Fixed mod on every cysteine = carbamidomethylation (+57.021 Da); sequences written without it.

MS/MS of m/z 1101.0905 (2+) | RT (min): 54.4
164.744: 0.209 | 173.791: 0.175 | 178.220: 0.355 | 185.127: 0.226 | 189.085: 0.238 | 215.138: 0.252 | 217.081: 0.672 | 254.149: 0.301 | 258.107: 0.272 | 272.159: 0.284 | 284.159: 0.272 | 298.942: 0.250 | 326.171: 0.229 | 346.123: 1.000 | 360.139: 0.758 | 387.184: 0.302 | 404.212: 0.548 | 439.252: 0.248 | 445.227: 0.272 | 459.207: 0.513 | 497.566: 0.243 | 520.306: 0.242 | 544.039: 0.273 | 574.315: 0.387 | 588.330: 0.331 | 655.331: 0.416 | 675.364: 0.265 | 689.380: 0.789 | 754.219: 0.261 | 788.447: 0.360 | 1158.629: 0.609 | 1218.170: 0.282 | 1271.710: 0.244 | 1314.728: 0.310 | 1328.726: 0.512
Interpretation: TDELLTSLGIGEALVTALNE[Methyl]K
How sure: 0.90
Mods: methylation on E20
Molecular formula: C96H165N23O35
Theoretical neutral mass: 2200.1838 Da
Matched intensity: 59%
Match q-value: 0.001
Source protein: Helicase HerA-like C-terminal domain-containing protein (Fjoh_0494, A5FMP5)
Organism: Flavobacterium johnsoniae
Annotation: 346.12 (b3); 689.38 (y6); 217.08 (b2); 1158.63 (y11); 404.21 (y3); 459.21 (b4); 1328.73 (y13); 655.33 (b6-H2O); 788.45 (y7); 588.33 (y5); 387.18 (y3-NH3); 272.16 (y2-H2O); 258.11 (internal NE[Methyl]); 215.14 (internal LT); 1271.71 (y12); 189.09 (a2); 185.13 (internal AL)

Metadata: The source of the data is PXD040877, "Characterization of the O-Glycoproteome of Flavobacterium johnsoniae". The origin of the sample is Flavobacterium johnsoniae UW101. Recorded for this sample: strain: UW101; material: soluble fraction; extract: SDS-PAGE gel bands, trypsin digest. Proteins were proteolysed with trypsin. Data were collected on Orbitrap Fusion Lumos.